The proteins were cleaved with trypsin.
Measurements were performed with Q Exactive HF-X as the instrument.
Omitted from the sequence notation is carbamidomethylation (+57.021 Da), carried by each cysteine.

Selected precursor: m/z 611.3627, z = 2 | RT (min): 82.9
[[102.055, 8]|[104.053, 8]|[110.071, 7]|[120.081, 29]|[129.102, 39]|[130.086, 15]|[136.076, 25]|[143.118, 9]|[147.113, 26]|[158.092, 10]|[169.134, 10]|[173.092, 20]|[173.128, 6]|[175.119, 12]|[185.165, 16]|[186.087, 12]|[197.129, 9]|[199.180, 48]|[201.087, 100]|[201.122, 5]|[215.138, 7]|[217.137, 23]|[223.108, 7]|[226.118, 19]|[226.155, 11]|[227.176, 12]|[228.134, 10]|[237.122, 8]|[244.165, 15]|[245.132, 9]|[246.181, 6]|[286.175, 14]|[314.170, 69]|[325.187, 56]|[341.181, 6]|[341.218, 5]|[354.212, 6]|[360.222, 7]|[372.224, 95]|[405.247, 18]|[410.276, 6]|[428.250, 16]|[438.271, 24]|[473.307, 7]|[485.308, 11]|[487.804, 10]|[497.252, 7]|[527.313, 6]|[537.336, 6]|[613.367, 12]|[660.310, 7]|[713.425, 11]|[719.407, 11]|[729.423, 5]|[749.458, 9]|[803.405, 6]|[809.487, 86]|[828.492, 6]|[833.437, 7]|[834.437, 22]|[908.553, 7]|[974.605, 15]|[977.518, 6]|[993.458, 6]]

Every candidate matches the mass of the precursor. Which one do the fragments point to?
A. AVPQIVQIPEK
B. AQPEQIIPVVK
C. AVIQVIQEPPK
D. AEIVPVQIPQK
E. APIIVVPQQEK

Best fit: D
Number of matched b and y ions: 2 for A, 2 for B, 3 for C, 9 for D and 2 for E.

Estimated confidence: very strong
Fragment matches:
mz,ion
147.113,y1
372.224,y3
485.308,y4
613.367,y5
809.487,y7
405.247,y7 2+
908.553,y8
201.087,b2
314.170,b3
129.102,y1-H2O
130.086,y1-NH3
354.212,y3-H2O
719.407,b7-H2O
173.092,a2
286.175,a3
169.134,int VP-CO
197.129,int VP
226.118,int PQ
228.134,int VQ
325.187,int PVQ
438.271,int PVQI
102.055,immonium E
Looks chimeric with: IINADTDDPKYIINVK, 3+, precursor 611.33. Ions: b2 227.176, y2 246.181, b3 341.218, y3 360.222, y4 473.307, y6 749.458, y8 974.605